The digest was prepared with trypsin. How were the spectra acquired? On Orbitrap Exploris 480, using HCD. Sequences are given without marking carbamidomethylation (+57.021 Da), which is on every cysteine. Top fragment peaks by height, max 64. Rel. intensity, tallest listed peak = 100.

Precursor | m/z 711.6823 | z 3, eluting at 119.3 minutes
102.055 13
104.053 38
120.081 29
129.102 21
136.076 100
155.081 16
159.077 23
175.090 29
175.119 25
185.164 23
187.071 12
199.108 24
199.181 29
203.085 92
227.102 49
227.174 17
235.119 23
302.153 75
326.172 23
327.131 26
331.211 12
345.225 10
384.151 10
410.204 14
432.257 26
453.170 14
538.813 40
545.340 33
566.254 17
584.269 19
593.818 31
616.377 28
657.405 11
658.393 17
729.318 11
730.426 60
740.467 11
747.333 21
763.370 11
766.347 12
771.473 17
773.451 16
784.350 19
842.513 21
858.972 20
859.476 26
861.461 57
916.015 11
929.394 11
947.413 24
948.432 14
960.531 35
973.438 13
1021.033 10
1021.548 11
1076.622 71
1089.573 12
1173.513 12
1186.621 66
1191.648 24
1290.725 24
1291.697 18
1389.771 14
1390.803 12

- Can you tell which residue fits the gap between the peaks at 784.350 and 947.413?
  Spacing 163.063 -> tyrosine (Y), residue mass 163.063.

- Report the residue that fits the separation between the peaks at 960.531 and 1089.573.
  It works out to 129.042, which fits glutamate (E) (residue mass 129.043).

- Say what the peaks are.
  102.055 (a1+), 104.053 (M immonium), 136.076 (Y immonium), 175.119 (y1+), 326.172 (PEV internal), 327.131 (PGGD internal), 331.211 (y3+), 384.151 (PGGDG internal), 432.257 (y4+), 545.340 (y5+), 593.818 (y11++), 616.377 (y6+), 730.426 (y7+), 766.347 (b9-H2O+), 784.350 (b9+), 861.461 (y8+), 929.394 (b10-H2O+), 947.413 (b10+), 960.531 (y9+), 1089.573 (y10+), 1173.513 (b12+), 1186.621 (y11+)

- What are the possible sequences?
  EAPGGDGSIYPEVMNALTGVR (confidence 99%)
Probably mixed in: MAVIGNGVVVDPHALIAEIGR (3+, m/z 711.06): 203.085 (b2+), 302.153 (b3+), 345.225 (y3+), 658.393 (y6+), 771.473 (y7+), 842.513 (y8+), 1076.622 (y10+), 1191.648 (y11+), 1290.725 (y12+)